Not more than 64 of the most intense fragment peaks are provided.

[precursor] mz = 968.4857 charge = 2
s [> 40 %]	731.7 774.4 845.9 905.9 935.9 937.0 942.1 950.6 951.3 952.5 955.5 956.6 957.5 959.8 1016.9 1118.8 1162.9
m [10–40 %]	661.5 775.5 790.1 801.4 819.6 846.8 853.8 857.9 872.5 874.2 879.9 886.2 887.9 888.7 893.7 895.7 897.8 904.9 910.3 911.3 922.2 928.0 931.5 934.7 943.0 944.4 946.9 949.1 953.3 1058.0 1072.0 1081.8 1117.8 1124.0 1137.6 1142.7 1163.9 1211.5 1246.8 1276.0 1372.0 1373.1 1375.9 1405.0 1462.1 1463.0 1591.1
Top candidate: FVDISKEDLDLGAADEAK, 90%
Bonds covered: 7 of 17 | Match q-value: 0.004
Marked peaks: 661.5 is y7, 731.7 is y14++, 774.4 is y8, 775.5 is y8 iso1, 819.6 is b7, 845.9 is y16++, 934.7 is b8, 959.8 is p-H2O++, 1117.8 is y11, 1162.9 is b10, 1163.9 is b10 iso1, 1246.8 is y12, 1276.0 is b11, 1462.1 is y14, 1463.0 is y14 iso1

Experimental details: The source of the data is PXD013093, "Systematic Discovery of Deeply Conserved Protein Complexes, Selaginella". Species of origin: Selaginella moellendorffii. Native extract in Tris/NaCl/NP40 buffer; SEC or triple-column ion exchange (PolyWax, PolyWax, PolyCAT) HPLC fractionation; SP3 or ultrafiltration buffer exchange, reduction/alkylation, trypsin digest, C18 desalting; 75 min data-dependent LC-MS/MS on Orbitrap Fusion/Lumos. Sample conditions: run type: fraction series; material: green tissue; extract: native protein extract, size exclusion chromatography; fraction: SEC fraction 05. Digestion enzyme: trypsin. The instrument in this experiment was Orbitrap Fusion Lumos. MS2 resolution: low (0.5 m/z tolerance).